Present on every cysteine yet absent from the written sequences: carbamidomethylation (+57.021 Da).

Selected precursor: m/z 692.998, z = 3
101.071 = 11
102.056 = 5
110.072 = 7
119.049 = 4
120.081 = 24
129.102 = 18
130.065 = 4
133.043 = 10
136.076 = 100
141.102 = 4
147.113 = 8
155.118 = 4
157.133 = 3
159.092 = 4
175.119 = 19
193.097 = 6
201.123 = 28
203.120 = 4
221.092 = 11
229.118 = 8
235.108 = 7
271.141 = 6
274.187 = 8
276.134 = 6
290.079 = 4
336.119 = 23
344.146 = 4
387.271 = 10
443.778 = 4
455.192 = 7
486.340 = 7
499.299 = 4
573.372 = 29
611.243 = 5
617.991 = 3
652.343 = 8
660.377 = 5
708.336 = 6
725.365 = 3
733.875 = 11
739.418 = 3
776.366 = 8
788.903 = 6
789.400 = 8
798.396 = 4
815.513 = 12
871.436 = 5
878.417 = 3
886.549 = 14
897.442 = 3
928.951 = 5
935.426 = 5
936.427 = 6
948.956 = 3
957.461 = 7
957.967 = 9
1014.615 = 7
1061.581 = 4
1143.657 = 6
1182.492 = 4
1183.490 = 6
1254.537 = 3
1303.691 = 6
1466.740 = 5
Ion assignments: 101.071 = Q immonium | 102.056 = E immonium | 120.081 = F immonium | 133.043 = C(cam) immonium | 136.076 = Y immonium | 193.097 = a2 | 221.092 = b2 | 276.134 = internal FQ | 290.079 = internal CE | 336.119 = b3 | 443.778 = y8^2 | 499.299 = y9-17^2 | 611.243 = b5 | 652.343 = y11^2 | 725.365 = y12-17^2 | 733.875 = y12^2 | 788.903 = y13-18^2 | 789.400 = y13-17^2 | 815.513 = y7 | 871.436 = y14^2 | 886.549 = y8 | 928.951 = y15^2 | 948.956 = y16-17^2 | 957.461 = y16^2 | 957.967 = y16^2 M+1 | 1014.615 = y9 | 1143.657 = y10 | 1303.691 = y11 | 1466.740 = y12
What it could be:
#1 YGDFQYCEQAKSVIVRN: 0.99
Share of listed intensity explained: 56%; Cleavages seen: 9 of 16; Protein match: E3 ubiquitin-protein ligase UBR2 (UBR2, Q8IWV8); Precursor neutral mass: 2075.972 Da

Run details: The material is from Homo sapiens. Sample conditions: extract: K-GG peptide immunoprecipitation; dose: 15 mg protein input. These are HCD spectra.